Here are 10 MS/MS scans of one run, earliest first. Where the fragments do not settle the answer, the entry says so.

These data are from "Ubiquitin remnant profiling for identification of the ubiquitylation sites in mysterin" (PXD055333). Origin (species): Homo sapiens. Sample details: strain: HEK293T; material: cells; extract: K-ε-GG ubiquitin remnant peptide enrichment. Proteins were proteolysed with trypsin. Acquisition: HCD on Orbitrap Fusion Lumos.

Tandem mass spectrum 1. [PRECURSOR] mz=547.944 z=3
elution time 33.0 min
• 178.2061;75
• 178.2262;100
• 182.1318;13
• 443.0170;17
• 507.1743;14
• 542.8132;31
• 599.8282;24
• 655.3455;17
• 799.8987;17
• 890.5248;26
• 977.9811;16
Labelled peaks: 890.5248 (y7), 542.8132 (y9(2+) +GH), 599.8282 (y10(2+) +N), 655.3455 (y11-H2O(2+))
Peptide: EGQENGHITTK[GG]SVK
How sure: low
Close rivals: EGQENGHITTKSVK[GG] [very low]
These differ only in where the modification sits.

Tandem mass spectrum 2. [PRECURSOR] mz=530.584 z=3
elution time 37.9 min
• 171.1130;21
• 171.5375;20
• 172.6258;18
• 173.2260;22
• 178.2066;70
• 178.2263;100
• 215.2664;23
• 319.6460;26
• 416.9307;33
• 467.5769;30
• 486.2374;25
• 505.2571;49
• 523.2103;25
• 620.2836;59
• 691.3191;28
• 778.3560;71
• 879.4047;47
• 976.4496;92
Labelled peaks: 505.2571 (y4), 620.2836 (y5 +D), 691.3191 (y6 +A), 778.3560 (y7 +S), 879.4047 (y8 +T), 976.4496 (y9 +P), 171.1130 (int. AV)
Peptide: GADQK[GG]PTSADC[Carbamidomethyl]AVR
How sure: fairly high
Theoretical neutral mass: 1588.7264 Da | Bond coverage: 6 of 13

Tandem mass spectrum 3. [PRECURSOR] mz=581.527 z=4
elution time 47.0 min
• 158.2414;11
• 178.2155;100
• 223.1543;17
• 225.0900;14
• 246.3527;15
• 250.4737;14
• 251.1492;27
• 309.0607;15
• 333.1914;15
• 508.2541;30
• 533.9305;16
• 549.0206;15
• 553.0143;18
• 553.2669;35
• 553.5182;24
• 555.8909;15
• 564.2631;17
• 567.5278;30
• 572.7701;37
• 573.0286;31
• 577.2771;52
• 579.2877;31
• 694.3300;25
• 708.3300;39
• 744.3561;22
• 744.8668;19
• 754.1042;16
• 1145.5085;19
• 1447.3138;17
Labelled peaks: 333.1914 (y2 +WK), 572.7701 (y9(2+)), 744.3561 (y11(2+) +TK[GG]), 251.1492 (b2 +HL), 508.2541 (b4 +QE), 579.2877 (b5 +A), 708.3300 (b6 +E), 223.1543 (a2), 577.2771 (precursor-NH3(4+))
Peptide: HLQEAEQTK[GG]NSGTEHWWK
How sure: fairly high
Theoretical neutral mass: 2322.0778 Da | Bond coverage: 7 of 17

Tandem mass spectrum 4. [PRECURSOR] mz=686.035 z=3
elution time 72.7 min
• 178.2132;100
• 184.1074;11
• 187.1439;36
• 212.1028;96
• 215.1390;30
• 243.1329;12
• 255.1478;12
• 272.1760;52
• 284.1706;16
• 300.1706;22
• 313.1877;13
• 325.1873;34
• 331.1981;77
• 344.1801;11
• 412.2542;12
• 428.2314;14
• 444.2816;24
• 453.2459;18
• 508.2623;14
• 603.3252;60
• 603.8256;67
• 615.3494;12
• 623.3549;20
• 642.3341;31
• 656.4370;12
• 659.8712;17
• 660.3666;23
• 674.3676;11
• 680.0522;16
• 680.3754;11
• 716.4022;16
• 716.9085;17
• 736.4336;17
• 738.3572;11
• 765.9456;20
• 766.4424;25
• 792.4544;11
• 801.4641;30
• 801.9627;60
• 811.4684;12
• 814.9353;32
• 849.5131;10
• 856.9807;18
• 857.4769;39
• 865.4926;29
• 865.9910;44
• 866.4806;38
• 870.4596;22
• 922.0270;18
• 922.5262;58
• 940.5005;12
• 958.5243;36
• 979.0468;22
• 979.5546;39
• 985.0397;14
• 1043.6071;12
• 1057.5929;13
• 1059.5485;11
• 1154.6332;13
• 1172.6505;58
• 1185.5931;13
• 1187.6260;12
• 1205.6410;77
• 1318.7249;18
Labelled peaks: 331.1981 (y3 +PSK), 444.2816 (y4 +I), 272.1760 (y5(2+) +V), 656.4370 (y6 +L), 814.9353 (y14(2+)), 300.1706 (b2 +WI), 428.2314 (b3 +Q), 313.1877 (y3-H2O), 870.4596 (y15-NH3(2+)), 508.2623 (b4-NH3)
Peptide: WIQPSASC[Carbamidomethyl]DK[GG]ILVIPSK
How sure: fairly high
Theoretical neutral mass: 2055.0823 Da | Bond coverage: 6 of 16

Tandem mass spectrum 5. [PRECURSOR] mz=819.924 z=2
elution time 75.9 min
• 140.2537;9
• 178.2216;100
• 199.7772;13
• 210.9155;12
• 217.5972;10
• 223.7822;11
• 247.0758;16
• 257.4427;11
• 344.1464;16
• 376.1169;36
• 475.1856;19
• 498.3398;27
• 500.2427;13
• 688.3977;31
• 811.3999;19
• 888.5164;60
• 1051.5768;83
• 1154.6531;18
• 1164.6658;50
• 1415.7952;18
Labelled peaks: 688.3977 (y5), 888.5164 (y7 +SI), 1051.5768 (y8 +Y), 1164.6658 (y9 +L), 247.0758 (b2 +MD), 376.1169 (b3 +E), 475.1856 (b4 +V), 344.1464 (int. DEV)
Peptide: MDEVLYSIAEK[GG]VK
How sure: fairly high
Close rivals: MDEVLYSIAEKVK[GG] [very low]
These differ only in where the modification sits.
Theoretical neutral mass: 1637.8335 Da | Bond coverage: 6 of 12

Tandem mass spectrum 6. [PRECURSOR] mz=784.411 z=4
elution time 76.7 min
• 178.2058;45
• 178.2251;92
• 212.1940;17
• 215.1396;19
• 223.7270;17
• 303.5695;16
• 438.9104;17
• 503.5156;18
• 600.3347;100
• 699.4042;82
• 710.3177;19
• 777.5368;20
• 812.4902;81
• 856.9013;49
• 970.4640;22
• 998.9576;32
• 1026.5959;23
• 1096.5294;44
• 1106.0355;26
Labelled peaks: 600.3347 (y5), 699.4042 (y6 +V), 812.4902 (y7 +L), 856.9013 (b15(2+)), 1096.5294 (b20-H2O(2+)), 215.1396 (int. LT)
Peptide: ENVKTGVK[GG]PDASDQEPEGLTLLVPDIQK
How sure: very low
Close rivals: ENVK[GG]TGVKPDASDQEPEGLTLLVPDIQK [very low]
These differ only in where the modification sits.

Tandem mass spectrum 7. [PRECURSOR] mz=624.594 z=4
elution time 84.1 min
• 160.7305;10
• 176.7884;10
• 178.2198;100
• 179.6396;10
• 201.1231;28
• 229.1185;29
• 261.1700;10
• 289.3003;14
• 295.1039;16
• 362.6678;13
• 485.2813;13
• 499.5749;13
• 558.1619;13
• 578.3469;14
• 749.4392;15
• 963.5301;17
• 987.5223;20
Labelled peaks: 578.3469 (y11(2+)), 963.5301 (y16(2+)), 229.1185 (b2 +VE), 201.1231 (a2)
Peptide: VEEVLNDWK[GG]LIGNSLGKPLEK
How sure: very low
Close rivals: VEEVLNDWKLIGNSLGK[GG]PLEK [very low]; VEEVLNDWKLIGNSLGKPLEK[GG] [very low]
These differ only in where the modification sits.

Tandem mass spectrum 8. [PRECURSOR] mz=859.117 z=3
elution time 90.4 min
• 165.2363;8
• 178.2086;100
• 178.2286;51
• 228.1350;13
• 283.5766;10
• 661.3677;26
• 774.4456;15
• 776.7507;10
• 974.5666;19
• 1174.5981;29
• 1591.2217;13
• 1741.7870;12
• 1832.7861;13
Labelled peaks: 661.3677 (y6), 774.4456 (y7 +L), 974.5666 (y9 +SL), 1174.5981 (y20(2+)), 228.1350 (b2 +LN)
Peptide: LNPNLYDNGK[GG]VC[Carbamidomethyl]VSLLGTWIGK
How sure: low

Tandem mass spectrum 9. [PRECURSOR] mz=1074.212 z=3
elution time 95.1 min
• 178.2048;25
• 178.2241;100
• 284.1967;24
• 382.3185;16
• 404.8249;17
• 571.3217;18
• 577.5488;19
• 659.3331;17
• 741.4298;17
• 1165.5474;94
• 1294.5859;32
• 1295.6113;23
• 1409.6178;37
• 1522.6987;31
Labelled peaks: 1165.5474 (y10), 1294.5859 (y11 +E), 1409.6178 (y12 +D), 1522.6987 (y13 +I), 284.1967 (b3 +VAL), 741.4298 (b7)
Peptide: VALALC[Carbamidomethyl]LGK[GG]PADVYLIDEPSAYLDSEQR
How sure: low

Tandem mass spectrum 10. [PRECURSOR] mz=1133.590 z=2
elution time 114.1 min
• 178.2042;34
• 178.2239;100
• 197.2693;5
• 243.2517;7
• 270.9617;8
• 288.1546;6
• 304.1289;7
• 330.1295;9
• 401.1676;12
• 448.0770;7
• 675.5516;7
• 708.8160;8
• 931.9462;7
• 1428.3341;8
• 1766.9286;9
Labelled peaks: 1766.9286 (y17), 330.1295 (b3 +[Acetyl]-TDA), 401.1676 (b4 +A)
Peptide: [Acetyl]-TDAAVSFAK[GG]DFLAGGVAAAISK
How sure: low
Close rivals: [Acetyl]-TDAAVSFAKDFLAGGVAAAISK[GG] [very low]
These differ only in where the modification sits.